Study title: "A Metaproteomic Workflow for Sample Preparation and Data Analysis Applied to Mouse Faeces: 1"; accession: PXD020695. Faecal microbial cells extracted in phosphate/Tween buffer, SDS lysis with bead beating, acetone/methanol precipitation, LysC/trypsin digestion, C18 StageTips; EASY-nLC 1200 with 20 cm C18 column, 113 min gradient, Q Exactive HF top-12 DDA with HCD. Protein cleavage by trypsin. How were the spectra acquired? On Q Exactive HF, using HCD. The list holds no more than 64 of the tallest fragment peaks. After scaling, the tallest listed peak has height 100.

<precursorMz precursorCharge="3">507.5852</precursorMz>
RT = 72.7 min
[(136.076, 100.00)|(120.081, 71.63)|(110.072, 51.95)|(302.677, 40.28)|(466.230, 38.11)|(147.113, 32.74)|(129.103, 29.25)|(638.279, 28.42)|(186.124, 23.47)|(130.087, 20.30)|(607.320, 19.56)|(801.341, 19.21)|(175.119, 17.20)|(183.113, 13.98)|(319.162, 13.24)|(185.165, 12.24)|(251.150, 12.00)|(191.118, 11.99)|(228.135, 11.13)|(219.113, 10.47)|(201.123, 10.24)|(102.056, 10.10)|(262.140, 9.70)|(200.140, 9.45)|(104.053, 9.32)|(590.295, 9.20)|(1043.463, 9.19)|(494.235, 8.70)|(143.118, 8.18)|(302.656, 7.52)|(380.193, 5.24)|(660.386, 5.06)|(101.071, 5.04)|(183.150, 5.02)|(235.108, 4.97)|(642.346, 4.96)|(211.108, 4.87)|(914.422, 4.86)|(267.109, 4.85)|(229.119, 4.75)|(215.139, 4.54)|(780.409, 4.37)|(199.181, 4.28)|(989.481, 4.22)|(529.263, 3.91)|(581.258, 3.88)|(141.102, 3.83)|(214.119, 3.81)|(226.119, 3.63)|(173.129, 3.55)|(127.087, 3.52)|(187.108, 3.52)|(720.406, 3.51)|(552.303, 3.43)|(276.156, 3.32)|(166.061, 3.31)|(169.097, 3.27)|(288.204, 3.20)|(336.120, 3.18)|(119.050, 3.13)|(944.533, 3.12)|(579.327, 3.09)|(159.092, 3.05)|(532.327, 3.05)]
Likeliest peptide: LNLHEIYGDFGDK - 99%
Error: +2.0 ppm
Explained intensity: 67%
Precursor neutral mass: 1519.734 Da
Peak identities:
102.06,immonium E
110.07,immonium H
120.08,immonium F
129.10,y1-H2O
130.09,y1-NH3
136.08,immonium Y
147.11,y1
200.14,a2
211.11,b2-NH3
228.14,b2
251.15,internal LH
262.14,y2
267.11,internal HE
319.16,y3
336.12,internal YGD
380.19,internal LHE
466.23,y4
494.24,internal NLHE
579.33,a5
581.26,y5
590.30,b5-NH3
607.32,b5
638.28,y6
720.41,b6
801.34,y7
914.42,y8
1043.46,y9